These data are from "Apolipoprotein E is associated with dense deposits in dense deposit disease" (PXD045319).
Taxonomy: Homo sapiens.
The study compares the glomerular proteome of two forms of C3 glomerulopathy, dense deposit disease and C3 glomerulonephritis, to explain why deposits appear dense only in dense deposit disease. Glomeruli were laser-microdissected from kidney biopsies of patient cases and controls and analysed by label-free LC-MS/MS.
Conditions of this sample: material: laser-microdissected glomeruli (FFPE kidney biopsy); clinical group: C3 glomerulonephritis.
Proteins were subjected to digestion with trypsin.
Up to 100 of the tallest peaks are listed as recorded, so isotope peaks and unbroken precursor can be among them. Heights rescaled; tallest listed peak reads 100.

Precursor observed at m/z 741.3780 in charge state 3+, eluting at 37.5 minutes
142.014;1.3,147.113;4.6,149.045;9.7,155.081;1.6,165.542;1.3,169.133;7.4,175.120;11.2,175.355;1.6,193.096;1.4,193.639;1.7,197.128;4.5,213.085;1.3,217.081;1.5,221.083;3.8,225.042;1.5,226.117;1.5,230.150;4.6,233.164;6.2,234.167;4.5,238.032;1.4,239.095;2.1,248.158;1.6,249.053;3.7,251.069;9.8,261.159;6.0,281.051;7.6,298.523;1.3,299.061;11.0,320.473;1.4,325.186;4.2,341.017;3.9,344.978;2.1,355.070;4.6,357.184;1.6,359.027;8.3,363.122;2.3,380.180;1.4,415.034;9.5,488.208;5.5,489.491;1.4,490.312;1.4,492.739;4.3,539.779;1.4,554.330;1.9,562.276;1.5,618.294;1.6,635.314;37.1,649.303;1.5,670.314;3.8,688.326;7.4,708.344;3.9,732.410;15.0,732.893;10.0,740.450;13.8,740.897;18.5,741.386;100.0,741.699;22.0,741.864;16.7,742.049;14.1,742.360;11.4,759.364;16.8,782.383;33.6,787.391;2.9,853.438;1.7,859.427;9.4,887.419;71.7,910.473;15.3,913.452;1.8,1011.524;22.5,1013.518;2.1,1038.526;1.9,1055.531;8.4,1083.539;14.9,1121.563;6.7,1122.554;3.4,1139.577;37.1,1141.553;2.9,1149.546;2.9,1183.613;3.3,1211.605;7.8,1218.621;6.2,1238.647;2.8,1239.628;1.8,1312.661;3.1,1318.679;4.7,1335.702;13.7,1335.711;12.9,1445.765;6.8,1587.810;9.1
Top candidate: SREDLSAQPVQTKFPAYER, probability 99%
Mods: none
Molecular formula: C97H152N28O32
Calculated mass: 2221.1127 Da
Share of listed intensity explained: 48%
Bonds covered: 11 of 18
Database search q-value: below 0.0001
Organism: Homo sapiens
Precursor neutral mass: 2221.112 Da
Ion assignments:
  175.120 y1
  635.314 y5
  782.383 y6
  910.473 y7
  1011.524 y8
  1139.577 y9
  1238.647 y10
  1335.702 y11
  488.208 b4
  688.326 b6
  759.364 b7
  380.180 b7++
  887.419 b8
  492.739 b9++
  1083.539 b10
  1211.605 b11
  1312.661 b12
  1587.810 b14
  618.294 y5-NH3
  1121.563 y9-H2O
  1318.679 y11-NH3
  1445.765 y12-H2O
  670.314 b6-H2O
  859.427 a8
  169.133 internal-PV-CO
  197.128 internal-PV
  226.117 internal-QP
  230.150 internal-TK
  325.186 internal-QPV
  554.330 internal-PVQTK